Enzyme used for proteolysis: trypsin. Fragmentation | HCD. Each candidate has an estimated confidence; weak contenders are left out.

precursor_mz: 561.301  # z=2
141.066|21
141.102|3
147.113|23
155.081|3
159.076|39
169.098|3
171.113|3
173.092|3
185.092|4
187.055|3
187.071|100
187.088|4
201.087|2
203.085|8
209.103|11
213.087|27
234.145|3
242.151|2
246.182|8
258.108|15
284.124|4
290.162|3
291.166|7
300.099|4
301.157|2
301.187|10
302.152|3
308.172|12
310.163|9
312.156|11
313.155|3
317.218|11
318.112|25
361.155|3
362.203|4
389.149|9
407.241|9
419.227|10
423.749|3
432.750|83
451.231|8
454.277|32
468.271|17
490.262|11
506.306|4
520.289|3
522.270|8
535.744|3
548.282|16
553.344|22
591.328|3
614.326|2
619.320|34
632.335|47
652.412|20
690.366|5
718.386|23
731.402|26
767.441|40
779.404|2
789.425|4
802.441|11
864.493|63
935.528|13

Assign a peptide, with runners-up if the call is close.
- GEAPDVVHAVK [0.99]

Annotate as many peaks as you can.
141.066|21 none
141.102|3 int. AP-CO
147.113|23 y1
155.081|3 none
159.076|39 a2
169.098|3 int. AP
171.113|3 int. AV
173.092|3 int. EA-CO
185.092|4 int. PD-CO
187.055|3 none
187.071|100 b2
187.088|4 none
201.087|2 int. EA
203.085|8 none
209.103|11 int. HA
213.087|27 int. PD
234.145|3 none
242.151|2 none
246.182|8 y2
258.108|15 b3
284.124|4 int. APD
290.162|3 none
291.166|7 none
300.099|4 none
301.157|2 none
301.187|10 none
302.152|3 none
308.172|12 int. VHA
310.163|9 none
312.156|11 int. PDV
313.155|3 none
317.218|11 y3
318.112|25 none
361.155|3 none
362.203|4 none
389.149|9 none
407.241|9 int. VVHA
419.227|10 none
423.749|3 y8-H2O 2+
432.750|83 y8 2+
451.231|8 int. DVVH
454.277|32 y4
468.271|17 y9 2+
490.262|11 none
506.306|4 none
520.289|3 none
522.270|8 none
535.744|3 none
548.282|16 int. PDVVH
553.344|22 y5
591.328|3 none
614.326|2 none
619.320|34 int. PDVVHA
632.335|47 none
652.412|20 y6
690.366|5 none
718.386|23 none
731.402|26 none
767.441|40 y7
779.404|2 none
789.425|4 none
802.441|11 none
864.493|63 y8
935.528|13 y9
Further peaks fit a co-eluting peptide: ADMAVAAAGAGSK, charge 2, m/z 560.28; its peaks: 234.145 [y2]; 291.166 [y3]; 318.112 [b3]; 362.203 [y4]; 389.149 [b4]; 419.227 [y5]; 490.262 [y6]; 632.335 [y8]; 731.402 [y9]; 802.441 [y10]